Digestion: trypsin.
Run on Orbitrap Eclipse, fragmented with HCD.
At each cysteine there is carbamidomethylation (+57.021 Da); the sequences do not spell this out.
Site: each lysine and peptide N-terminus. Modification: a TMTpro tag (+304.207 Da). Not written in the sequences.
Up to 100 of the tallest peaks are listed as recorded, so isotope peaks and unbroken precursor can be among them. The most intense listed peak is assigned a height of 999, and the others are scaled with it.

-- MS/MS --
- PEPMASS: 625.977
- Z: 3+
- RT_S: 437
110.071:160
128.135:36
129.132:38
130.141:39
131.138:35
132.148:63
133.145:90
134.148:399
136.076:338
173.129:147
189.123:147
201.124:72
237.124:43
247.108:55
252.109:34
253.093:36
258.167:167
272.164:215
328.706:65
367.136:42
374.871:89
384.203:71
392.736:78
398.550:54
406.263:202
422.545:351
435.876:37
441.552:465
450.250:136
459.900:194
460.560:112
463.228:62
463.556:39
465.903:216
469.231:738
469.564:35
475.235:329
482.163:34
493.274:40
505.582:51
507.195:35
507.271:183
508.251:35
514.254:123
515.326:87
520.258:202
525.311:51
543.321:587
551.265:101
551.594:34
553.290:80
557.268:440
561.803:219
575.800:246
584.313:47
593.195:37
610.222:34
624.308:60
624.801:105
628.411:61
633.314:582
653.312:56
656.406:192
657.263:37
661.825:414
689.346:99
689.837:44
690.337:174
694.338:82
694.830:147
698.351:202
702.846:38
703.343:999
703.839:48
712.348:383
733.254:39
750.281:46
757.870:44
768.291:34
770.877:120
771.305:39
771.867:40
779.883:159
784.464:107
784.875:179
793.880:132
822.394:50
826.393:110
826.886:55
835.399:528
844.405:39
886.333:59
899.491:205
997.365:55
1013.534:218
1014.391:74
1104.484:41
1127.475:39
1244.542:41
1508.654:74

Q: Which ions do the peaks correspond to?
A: {"189.123": "y2 +VA", "406.263": "b1 +T", "543.321": "b2 +H", "272.164": "b2^2", "656.406": "b3 +I", "328.706": "b3^2", "784.464": "b4 +Q", "392.736": "b4^2", "899.491": "b5 +D", "450.250": "b5^2", "1013.534": "b6 +N", "507.271": "b6^2", "575.800": "b7^2 +H", "633.314": "b8^2 +D", "661.825": "b9^2 +G", "712.348": "b10^2 +T", "793.880": "b11^2 +Y", "844.405": "b12^2 +T", "525.311": "b2-H2O", "624.308": "b8-H2O^2", "653.312": "b9-NH3^2", "703.343": "b10-H2O^2", "784.875": "b11-H2O^2", "835.399": "b12-H2O^2", "515.326": "a2", "628.411": "a3", "173.129": "internal-TV-CO", "201.124": "internal-TV", "252.109": "internal-NH", "253.093": "internal-HD", "367.136": "internal-DNH", "482.163": "internal-DNHD", "110.071": "imm. H", "136.076": "imm. Y", "128.135": "reporter ion", "129.132": "reporter ion", "130.141": "reporter ion", "131.138": "reporter ion", "132.148": "reporter ion", "133.145": "reporter ion", "134.148": "reporter ion", "703.839": "b10-H2O^2 13C"}

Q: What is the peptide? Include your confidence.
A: THIQDNHDGTYTVA, high

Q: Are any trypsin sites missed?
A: It has none.